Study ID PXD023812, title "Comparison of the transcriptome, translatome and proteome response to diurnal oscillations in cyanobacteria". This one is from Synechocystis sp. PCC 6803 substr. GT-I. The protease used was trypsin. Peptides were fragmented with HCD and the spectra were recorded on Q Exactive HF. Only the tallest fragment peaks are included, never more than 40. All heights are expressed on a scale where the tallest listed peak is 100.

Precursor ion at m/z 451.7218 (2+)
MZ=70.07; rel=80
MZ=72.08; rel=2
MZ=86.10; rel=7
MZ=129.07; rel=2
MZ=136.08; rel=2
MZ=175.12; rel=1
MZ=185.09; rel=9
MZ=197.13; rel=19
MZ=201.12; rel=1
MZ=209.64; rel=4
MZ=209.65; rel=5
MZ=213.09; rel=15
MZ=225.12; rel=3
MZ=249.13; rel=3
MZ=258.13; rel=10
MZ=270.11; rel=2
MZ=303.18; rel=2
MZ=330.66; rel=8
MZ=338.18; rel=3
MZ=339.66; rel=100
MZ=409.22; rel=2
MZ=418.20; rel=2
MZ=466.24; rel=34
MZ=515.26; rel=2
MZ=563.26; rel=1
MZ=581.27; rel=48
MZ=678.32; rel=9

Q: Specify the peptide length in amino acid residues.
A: 8 residues.

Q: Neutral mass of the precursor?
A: Using (m/z − 1.00728) × 2, the mass is 901.429 Da.

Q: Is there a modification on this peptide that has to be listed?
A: Yes. Reportable: cyclisation to pyroglutamate on the N-terminus.

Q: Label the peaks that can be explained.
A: 338.18 (y_2 +RY), 409.22 (y_3 +A), 466.24 (y_4 +G), 581.27 (y_5 +D), 678.32 (y_6 +P), 339.66 (y_6(2+)), 225.12 (b_2 +[-17.0265]-QL), 563.26 (y_5-18), 330.66 (y_6-18(2+)), 197.13 (a_2), 129.07 (int. GA), 185.09 (int. PD-28), 213.09 (int. PD), 270.11 (int. PDG), 70.07 (imm P), 86.10 (imm L/I), 136.08 (imm Y)

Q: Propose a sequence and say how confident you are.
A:
  [-17.0265]-QLPDGARY - high, 99%

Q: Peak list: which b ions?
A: b2.

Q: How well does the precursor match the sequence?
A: Since the calculated m/z is 451.7220, the error works out to -0.4 ppm.

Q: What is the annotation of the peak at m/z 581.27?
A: The annotation at m/z 581.27 is y_5, which stands for the last 5 residues (DGARY), charge 1+.